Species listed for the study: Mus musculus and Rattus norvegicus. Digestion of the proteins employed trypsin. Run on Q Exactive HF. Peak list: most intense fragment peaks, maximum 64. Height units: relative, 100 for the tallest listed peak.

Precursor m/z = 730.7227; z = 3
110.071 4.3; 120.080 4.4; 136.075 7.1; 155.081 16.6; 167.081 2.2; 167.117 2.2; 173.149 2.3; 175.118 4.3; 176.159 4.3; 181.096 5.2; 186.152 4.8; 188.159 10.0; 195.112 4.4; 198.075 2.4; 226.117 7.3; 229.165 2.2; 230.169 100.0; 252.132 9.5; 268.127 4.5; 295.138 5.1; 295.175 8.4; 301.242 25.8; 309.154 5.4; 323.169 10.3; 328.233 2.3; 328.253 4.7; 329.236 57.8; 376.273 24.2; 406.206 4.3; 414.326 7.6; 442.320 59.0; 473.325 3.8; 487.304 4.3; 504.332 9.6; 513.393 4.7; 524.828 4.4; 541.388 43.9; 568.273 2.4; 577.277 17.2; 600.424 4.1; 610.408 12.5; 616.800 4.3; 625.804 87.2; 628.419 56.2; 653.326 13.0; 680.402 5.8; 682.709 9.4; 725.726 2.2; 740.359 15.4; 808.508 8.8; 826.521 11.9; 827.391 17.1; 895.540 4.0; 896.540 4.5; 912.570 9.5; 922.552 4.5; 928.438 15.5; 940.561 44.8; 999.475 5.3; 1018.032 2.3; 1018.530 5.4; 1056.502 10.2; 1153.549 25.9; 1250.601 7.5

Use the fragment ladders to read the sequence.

The neutral mass of the precursor (m/z 730.7227, 3+) is 2189.146 Da.

y ions, from the C-terminus, starting at water plus a proton (19.018):
y1 376.273: +357.255 = K(+229.16)
y2 504.332: +128.059 = Q
y3 653.326: +148.994 = C(+45.99)
y4 740.359: +87.033 = S
y5 827.391: +87.032 = S
y6 928.438: +101.047 = T
y7 999.475: +71.037 = A
y8 1056.502: +57.027 = G
y9 1153.549: +97.047 = P
y10 1250.601: +97.052 = P
From the final y ion to the full peptide (MH+): 939.55 = a gap of unknown composition

The b-ion series, read from the N-terminus, with a start of 1.007 (one proton):
b1 329.236: +328.229 = V with the terminal +229.16
b2 442.320: +113.084 = L/I
b3 541.388: +99.068 = V
b4 628.419: +87.031 = S
b6 826.521: +198.102 = a gap, perhaps P + T
b7 940.561: +114.040 = N

Together the steps give (+229.16)-VLVS<gap 198.102>NPPGATSSC(+45.99)QK(+229.16), with each open stretch written as its mass. Each L may be isoleucine.

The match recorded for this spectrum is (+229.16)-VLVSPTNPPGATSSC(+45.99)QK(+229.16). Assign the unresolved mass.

Gap 198.102 -> PT (198.100)
Total: 2189.159 Da calculated, 2189.146 Da from the precursor.

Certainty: 0.99
Fragment assignments: 376.273 y1 | 504.332 y2 | 653.326 y3 | 740.359 y4 | 827.391 y5 | 928.438 y6 | 999.475 y7 | 1056.502 y8 | 1153.549 y9 | 577.277 y9²⁺ | 1250.601 y10 | 625.804 y10²⁺ | 329.236 b1 | 442.320 b2 | 541.388 b3 | 628.419 b4 | 826.521 b6 | 940.561 b7 | 487.304 y2-NH3 | 568.273 y9-H2O²⁺ | 616.800 y10-H2O²⁺ | 610.408 b4-H2O | 808.508 b6-H2O | 922.552 b7-H2O | 301.242 a1 | 414.326 a2 | 513.393 a3 | 600.424 a4 | 912.570 a7 | 155.081 PG internal | 167.117 PP-CO internal | 195.112 PP internal | 226.117 PGA internal | 252.132 PPG internal | 309.154 NPP internal | 323.169 PPGA internal | 230.169 cleaved tag